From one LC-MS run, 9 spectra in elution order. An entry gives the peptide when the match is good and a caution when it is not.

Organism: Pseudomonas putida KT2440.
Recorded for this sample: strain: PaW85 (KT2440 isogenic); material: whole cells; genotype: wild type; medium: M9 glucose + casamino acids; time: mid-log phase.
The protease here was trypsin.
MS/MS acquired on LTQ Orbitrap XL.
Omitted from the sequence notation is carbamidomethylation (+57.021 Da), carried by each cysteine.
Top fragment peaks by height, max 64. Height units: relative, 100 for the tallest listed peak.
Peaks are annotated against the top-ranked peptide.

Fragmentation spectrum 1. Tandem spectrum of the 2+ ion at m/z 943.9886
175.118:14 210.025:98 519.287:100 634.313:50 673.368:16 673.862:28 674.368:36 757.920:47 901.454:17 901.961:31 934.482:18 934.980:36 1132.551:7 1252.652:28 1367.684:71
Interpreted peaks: y1+ 175.118, y5+ 519.287, y6+ 634.313, y14++ 757.920, precursor-H2O++ 934.482, precursor-NH3++ 934.980, y11+ 1132.551, b12+ 1252.652, b13+ 1367.684
ID: AQGDRLIVAVNDDASVSR at M+1
Estimated confidence: 0.90
Lower-ranked matches: n/a
Modified residues: none
Molecular formula: C77H132N26O29
Calculated monoisotopic mass: 1884.9654 Da
Cleavages seen: 5 of 17
Protein: Bifunctional protein HldE (hldE, Q88D93)
Taxon: Pseudomonas putida
Neutral mass: 1885.963 Da (M+1 peak)
Order not fixed by the main ion series: A1-D4, R5-I7, V8-D12, A14-S17

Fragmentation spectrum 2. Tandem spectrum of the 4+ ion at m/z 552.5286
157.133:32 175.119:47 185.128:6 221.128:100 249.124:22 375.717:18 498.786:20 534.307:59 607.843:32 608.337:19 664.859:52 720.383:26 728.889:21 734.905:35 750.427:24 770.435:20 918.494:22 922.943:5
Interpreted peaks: y1+ 175.119, a2+ 221.128, b2+ 249.124, y9++ 498.786, y10++ 534.307, y11++ 607.843, y12++ 664.859, y13-NH3++ 720.383, y13++ 728.889, y17++ 922.943
ID: TFIDDSAQNFATIHVSAGRR at M+1
Estimated confidence: 0.90
Lower-ranked matches: n/a
Modified residues: none
Molecular formula: C95H148N30O31
Calculated monoisotopic mass: 2205.0927 Da
Cleavages seen: 8 of 19
Protein: Cys-tRNA(Pro)/Cys-tRNA(Cys) deacylase (ybaK, Q88NX6)
Taxon: Pseudomonas putida
Neutral mass: 2206.085 Da (M+1 peak)
Order not fixed by the main ion series: T1-F2, D4-A7, T12-R19

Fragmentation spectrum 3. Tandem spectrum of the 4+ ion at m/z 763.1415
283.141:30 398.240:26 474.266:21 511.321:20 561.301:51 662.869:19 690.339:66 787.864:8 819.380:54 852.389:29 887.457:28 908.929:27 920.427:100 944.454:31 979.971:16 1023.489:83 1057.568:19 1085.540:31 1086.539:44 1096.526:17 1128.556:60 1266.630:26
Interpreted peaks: PGQ internal 283.141, b4+ 398.240, b5+ 511.321, y13++ 787.864, y14++ 852.389, y15++ 908.929, y16++ 944.454, y17++ 979.971, y18++ 1023.489, y20++ 1128.556
ID: VVQALPGQPLSAALEADCDRQLIQQDGR at M+1
Estimated confidence: 0.85
Lower-ranked matches: VVQALPGQ(deam)PLSAALEADCDRQLIQQDGR (prob. 0.05)
Modified residues: only the fixed ones
Molecular formula: C128H214N40O44S
Calculated monoisotopic mass: 3047.5458 Da
Cleavages seen: 9 of 27
Protein: ATP phosphoribosyltransferase regulatory subunit (hisZ, Q88DD7)
Taxon: Pseudomonas putida
Neutral mass: 3048.537 Da (M+1 peak)
Order not fixed by the main ion series: V1-A4, P6-Q8, P9-L10, A16-R28

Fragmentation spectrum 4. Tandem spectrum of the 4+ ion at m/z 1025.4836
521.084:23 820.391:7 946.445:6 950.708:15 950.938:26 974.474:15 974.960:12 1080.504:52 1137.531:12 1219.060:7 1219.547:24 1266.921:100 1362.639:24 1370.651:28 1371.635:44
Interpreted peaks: y8+ 820.391, y18++ 974.474, y20++ 1080.504, y21++ 1137.531, y22++ 1219.060, y34+++ 1266.921
ID: DALPAEILDEHCLAIYNPDGELRGSHLYDTNSGNTAR at M+1
Estimated confidence: 0.50
Lower-ranked matches: DALPAEILDEHCLAIYN(deam)PDGELRGSHLYDTNSGNTAR (prob. 0.05); another sequence or form (prob. 0.45)
Neutral mass: 4097.905 Da (M+1 peak)

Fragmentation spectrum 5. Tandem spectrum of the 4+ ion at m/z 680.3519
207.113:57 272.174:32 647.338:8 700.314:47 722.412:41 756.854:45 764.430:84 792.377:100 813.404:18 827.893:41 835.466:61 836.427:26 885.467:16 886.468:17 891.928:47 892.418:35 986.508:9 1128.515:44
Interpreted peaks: b12++ 700.314, b13++ 756.854, y7+ 764.430, b14++ 792.377, b15++ 827.893, y8+ 835.466, b16++ 891.928
ID: EDGQREVFTHAELAAQVAGLQTAFK at M+2
Estimated confidence: 0.90
Lower-ranked matches: n/a
Modified residues: none
Molecular formula: C119H186N34O39
Calculated monoisotopic mass: 2715.3616 Da
Cleavages seen: 7 of 24
Protein: Acetoacetyl-coenzyme A synthetase (aacs, Q88IC8)
Taxon: Pseudomonas putida
Neutral mass: 2717.378 Da (M+2 peak)
Order not fixed by the main ion series: E1-E12, G19-K25

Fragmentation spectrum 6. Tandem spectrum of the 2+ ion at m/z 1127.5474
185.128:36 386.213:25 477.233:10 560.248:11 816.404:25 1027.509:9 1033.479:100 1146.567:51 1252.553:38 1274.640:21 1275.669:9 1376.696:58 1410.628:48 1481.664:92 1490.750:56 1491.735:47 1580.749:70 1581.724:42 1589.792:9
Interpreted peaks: b2+ 185.128, b6+ 560.248, y6+ 816.404, y10+ 1252.553, y12+ 1410.628, y13+ 1481.664, y14+ 1580.749
ID: LAGCSAIVASAGYSEPFYSFR at M+1
Estimated confidence: 0.90
Lower-ranked matches: n/a
Modified residues: only the fixed ones
Molecular formula: C102H149N25O31S
Calculated monoisotopic mass: 2252.0572 Da
Cleavages seen: 7 of 20
Protein: Arginine N-succinyltransferase, subunit alpha (astA-II, Q88EI2)
Taxon: Pseudomonas putida
Neutral mass: 2253.080 Da (M+1 peak)
Order not fixed by the main ion series: L1-A2, G3-A6, S10-A11, G12-E15, P16-R21

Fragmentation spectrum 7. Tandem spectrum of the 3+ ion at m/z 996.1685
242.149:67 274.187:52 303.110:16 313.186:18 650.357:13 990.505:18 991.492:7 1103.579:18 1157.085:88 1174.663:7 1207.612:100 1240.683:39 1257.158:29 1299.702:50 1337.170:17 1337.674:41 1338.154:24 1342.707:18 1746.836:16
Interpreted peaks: b3+ 242.149, y2+ 274.187, AAC internal 303.110, b4+ 313.186, y22++ 1157.085, y11+ 1207.612, y24++ 1257.158, y25++ 1337.170, y25++ isotope 1337.674, y16+ 1746.836
ID: AVAACVTPIVSAVGHETDVSISDFVADVR at M+1
Estimated confidence: 0.90
Lower-ranked matches: n/a
Modified residues: only the fixed ones
Molecular formula: C129H209N35O44S
Calculated monoisotopic mass: 2984.4913 Da
Cleavages seen: 7 of 28
Protein: Exodeoxyribonuclease 7 large subunit (xseA, Q88P26)
Taxon: Pseudomonas putida
Neutral mass: 2985.484 Da (M+1 peak)
Order not fixed by the main ion series: A1-A3, V6-T7, P8-V13, G14-D18, V19-D27, V28-R29

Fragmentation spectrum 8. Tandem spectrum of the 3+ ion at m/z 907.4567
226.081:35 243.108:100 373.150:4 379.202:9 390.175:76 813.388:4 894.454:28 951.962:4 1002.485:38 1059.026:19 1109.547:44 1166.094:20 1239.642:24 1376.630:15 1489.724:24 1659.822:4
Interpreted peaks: b2-NH3+ 226.081, b2+ 243.108, b3-NH3+ 373.150, y3+ 379.202, b3+ 390.175, y6+ 813.388, y16++ 894.454, y17++ 951.962, y18++ 1002.485, y19++ 1059.026, y20++ 1109.547, y21++ 1166.094, y22++ 1239.642, y11+ 1376.630, y12+ 1489.724, y14+ 1659.822
ID: NQFLTLTN(deam)GAGILTSIFDRYDTMK
Estimated confidence: 0.98
Lower-ranked matches: n/a
Modified residues: deamidation on N8
Molecular formula: C121H190N30O39S
Calculated monoisotopic mass: 2719.3527 Da
Cleavages seen: 12 of 23
Protein: Large ribosomal subunit assembly factor BipA (typA, Q88CY5)
Taxon: Pseudomonas putida
Neutral mass: 2719.348 Da
Order not fixed by the main ion series: N1-Q2, G9-A10, G11-I12, T14-D18, R19-D21, T22-K24

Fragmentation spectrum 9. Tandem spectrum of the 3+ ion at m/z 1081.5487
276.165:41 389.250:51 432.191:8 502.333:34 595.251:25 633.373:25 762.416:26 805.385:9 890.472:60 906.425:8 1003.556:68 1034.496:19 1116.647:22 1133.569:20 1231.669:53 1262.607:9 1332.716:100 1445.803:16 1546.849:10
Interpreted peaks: y2+ 276.165, y3+ 389.250, b4+ 432.191, y4+ 502.333, b5+ 595.251, y5+ 633.373, y6+ 762.416, y7+ 890.472, y8+ 1003.556, y9+ 1116.647, y10+ 1231.669, y11+ 1332.716, y12+ 1445.803, y13+ 1546.849
ID: TLGCYP(ox)LTGAVESEAETLTDIIQEMLLTR at M+2
Estimated confidence: 0.90
Lower-ranked matches: n/a
Modified residues: oxidation on P6
Molecular formula: C139H230N34O50S2
Calculated monoisotopic mass: 3239.5941 Da
Cleavages seen: 14 of 28
Protein: Sulfate adenylyltransferase subunit 2 (cysD, Q88NA9)
Taxon: Pseudomonas putida
Neutral mass: 3241.624 Da (M+2 peak)
Order not fixed by the main ion series: T1-C4, P6-E16, T28-R29